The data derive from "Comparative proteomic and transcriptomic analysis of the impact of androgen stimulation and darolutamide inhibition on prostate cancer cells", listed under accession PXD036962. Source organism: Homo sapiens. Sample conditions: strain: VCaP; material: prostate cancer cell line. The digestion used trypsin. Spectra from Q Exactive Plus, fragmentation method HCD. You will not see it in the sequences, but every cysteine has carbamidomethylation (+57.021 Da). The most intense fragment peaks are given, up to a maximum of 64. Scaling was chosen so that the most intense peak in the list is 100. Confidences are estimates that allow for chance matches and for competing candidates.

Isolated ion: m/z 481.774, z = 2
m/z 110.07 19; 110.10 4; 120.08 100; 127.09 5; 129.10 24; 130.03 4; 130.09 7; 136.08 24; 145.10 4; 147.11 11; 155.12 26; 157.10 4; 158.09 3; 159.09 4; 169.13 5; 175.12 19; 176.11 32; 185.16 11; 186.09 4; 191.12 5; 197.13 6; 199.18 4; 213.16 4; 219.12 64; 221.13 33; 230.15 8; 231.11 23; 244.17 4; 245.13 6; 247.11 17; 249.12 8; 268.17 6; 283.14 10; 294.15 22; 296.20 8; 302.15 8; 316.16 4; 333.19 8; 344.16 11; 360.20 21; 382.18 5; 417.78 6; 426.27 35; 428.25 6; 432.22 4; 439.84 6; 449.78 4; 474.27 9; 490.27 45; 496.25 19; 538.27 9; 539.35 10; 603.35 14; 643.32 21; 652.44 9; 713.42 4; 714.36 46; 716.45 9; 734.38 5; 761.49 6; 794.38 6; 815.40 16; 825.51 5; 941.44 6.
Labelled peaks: 147.11 (y1+ +K); 294.15 (y2+ +M[Oxidation]); 490.27 (y4+ +PV); 603.35 (y5+ +L); 247.11 (b2+ +M[Oxidation]V); 360.20 (b3+ +L); 129.10 (y1-H2O+); 130.09 (y1-NH3+); 230.15 (y2-CH4SO+); 426.27 (y4-CH4SO+); 539.35 (y5-CH4SO+); 652.44 (y6-CH4SO+); 296.20 (b3-CH4SO+); 219.12 (a2+); 449.78 (prec-CH4SO++); 344.16 (int. PVM[Oxidation])
First choice: M[Oxidation]VLLPVM[Oxidation]K
Assignment confidence: 99%
Modifications: oxidation on M1 and oxidation on M7
Calculated mass: 961.5340 Da
Explained intensity: 35%
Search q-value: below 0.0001
From protein: Spermatid perinuclear RNA-binding protein (STRBP, Q96SI9)
Protein positions: 653-660
Precursor neutral mass: 961.533 Da
Residues the ladder does not order: M1-V2, P5-V6
Probable second peptide in the scan: FTAFYASR, charge 2, m/z 481.74; its peaks: 175.12 (y1+); 249.12 (b2+); 333.19 (y3+); 496.25 (y4+); 643.32 (y5+); 714.36 (y6+); 815.40 (y7+)